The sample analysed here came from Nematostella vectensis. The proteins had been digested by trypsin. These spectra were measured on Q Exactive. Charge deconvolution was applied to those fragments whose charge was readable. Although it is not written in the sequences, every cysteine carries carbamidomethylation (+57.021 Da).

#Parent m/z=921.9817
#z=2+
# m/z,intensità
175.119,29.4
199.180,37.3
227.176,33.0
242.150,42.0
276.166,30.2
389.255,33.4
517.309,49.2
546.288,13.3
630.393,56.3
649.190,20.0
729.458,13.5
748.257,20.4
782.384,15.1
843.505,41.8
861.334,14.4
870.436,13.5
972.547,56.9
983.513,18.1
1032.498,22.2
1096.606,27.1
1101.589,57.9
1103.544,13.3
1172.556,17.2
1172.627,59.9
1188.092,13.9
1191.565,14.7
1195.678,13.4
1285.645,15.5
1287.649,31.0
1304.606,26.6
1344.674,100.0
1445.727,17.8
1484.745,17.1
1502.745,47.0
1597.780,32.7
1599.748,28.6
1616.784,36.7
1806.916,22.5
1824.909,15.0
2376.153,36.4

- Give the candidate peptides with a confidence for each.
  LLNGTGDAEENVLQLTR
Chance of being right: 0.99

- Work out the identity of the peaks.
  y12 1344.674
y10 1172.627
y9 1101.589
y8 972.547
y5 630.393
y4 517.309
y14 1502.745
LQ internal 242.150
y7 843.505
a2 199.180
y15 1616.784
b2 227.176
y11 1287.649
y2 276.166
y1 175.119
y15-NH3 1599.748
y13 1445.727
y14-H2O 1484.745
y6 729.458

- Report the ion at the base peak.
  Peak m/z 1344.674 -> y12: the last 12 residues (GDAEENVLQLTR), charge 1+.